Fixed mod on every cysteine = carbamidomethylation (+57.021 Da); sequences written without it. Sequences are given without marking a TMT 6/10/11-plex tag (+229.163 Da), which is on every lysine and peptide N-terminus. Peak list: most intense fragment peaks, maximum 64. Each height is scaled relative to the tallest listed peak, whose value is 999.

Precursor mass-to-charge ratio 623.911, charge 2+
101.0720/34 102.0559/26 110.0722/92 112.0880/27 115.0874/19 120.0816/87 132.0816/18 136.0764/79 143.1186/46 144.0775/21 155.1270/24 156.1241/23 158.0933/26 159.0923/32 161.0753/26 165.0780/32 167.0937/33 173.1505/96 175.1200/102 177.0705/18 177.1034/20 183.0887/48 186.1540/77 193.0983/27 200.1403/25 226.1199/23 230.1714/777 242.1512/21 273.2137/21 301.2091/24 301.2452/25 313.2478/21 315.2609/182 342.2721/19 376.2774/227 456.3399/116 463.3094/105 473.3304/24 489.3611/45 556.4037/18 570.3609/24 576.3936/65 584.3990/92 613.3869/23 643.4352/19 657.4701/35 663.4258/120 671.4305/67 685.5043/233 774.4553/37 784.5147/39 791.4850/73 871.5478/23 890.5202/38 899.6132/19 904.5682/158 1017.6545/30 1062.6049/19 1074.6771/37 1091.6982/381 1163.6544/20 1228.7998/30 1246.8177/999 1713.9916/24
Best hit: ILQSLSK
Chance of being right: 0.99
Modifications: only the fixed ones | Elemental formula: C51[13C]8H105N11[15N]2O15 | Theoretical neutral mass: 1245.8062 Da | Backbone bonds with an ion: 6 of 6 | Measured neutral mass: 1245.807 Da | Order not shown by the fragments: none
Peaks accounted for: 101.0720 -> imm Q | 230.1714 -> tag ion | 315.2609 -> a1 | 376.2774 -> y1 | 456.3399 -> b2 | 463.3094 -> y2 | 556.4037 -> a3 | 576.3936 -> y3 | 584.3990 -> b3 | 643.4352 -> a4 | 663.4258 -> y4 | 671.4305 -> b4 | 774.4553 -> y5-NH3 | 784.5147 -> b5 | 791.4850 -> y5 | 871.5478 -> b6 | 904.5682 -> y6 | 1246.8177 -> prec

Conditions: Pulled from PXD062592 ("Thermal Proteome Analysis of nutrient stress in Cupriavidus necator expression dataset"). Organism(s): Cupriavidus necator H16. Cleaved with trypsin. The data come from Q Exactive. Processing: isotope clusters collapsed and converted to charge 1; other peaks left as measured.